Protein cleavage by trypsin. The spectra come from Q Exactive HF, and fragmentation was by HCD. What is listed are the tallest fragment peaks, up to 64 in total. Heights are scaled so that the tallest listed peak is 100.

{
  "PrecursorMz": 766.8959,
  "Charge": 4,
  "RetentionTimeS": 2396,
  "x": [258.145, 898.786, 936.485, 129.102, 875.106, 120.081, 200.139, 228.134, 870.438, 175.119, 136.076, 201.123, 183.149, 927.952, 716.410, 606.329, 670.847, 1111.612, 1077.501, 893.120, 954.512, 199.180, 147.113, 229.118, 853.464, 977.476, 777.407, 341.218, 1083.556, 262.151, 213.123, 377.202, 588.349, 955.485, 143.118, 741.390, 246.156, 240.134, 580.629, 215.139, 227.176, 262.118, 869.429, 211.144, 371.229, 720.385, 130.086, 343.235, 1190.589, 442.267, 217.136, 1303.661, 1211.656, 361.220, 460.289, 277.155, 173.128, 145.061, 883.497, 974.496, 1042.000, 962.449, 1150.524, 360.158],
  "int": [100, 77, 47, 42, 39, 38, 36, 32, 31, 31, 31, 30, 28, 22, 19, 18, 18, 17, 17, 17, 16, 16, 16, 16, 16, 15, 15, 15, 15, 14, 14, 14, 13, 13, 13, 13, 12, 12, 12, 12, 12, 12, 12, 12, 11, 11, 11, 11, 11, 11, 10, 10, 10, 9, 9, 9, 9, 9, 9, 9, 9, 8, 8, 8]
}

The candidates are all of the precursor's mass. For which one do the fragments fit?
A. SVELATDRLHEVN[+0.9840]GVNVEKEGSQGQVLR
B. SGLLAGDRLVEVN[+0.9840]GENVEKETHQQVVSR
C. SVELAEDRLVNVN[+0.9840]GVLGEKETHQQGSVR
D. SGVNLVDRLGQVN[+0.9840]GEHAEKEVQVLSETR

Answer: B (SGLLAGDRLVEVN[+0.9840]GENVEKETHQQVVSR).

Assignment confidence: 99%
Ion assignments:
y1 175.119
y2 262.151
y3 361.220
y4 460.289
y5 588.349
y6 716.410
y7 853.464
y8 954.512
y9 1083.556
y10 1211.656
y10(2+) 606.329
y11(2+) 670.847
y12(2+) 720.385
y13(2+) 777.407
y15(2+) 870.438
y15(3+) 580.629
y16(2+) 927.952
y17(2+) 977.476
y18(2+) 1042.000
y23(3+) 875.106
y24(3+) 898.786
y25(3+) 936.485
b2 145.061
b3 258.145
b4 371.229
b5 442.267
b9 883.497
b11 1111.612
b3-H2O 240.134
b8-NH3(2+) 377.202
a4 343.235
internal-LL-CO 199.180
internal-QV-CO 200.139
internal-VE-CO 201.123
internal-LL 227.176
internal-QV 228.134
internal-VE 229.118